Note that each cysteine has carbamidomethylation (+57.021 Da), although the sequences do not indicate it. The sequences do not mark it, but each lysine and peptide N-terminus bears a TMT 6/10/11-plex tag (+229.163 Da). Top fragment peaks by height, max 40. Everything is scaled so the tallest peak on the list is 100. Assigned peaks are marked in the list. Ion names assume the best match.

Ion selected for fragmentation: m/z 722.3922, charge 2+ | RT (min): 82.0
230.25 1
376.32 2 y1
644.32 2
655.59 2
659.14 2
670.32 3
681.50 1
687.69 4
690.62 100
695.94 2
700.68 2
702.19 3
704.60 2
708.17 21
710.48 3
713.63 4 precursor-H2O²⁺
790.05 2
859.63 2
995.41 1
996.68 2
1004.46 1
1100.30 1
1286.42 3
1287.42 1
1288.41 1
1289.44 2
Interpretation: M(+15.99)CSLMLSK
ID confidence: 30%
Alternative assignments: MCSLM(+15.99)LSK, 25%; other, 45%

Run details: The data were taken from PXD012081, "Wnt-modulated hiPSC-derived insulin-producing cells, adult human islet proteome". Species of origin: Homo sapiens. Conditions of this sample: run type: fraction series; material: hiPSC-derived pancreatic endocrine cells and adult pancreatic islets (mixed in TMT pool); extract: basic pH reversed-phase peptide fraction. Proteins were digested with trypsin. Instrument = Orbitrap Fusion; fragmentation = CID. Expect fragment mass errors of up to 0.5 m/z.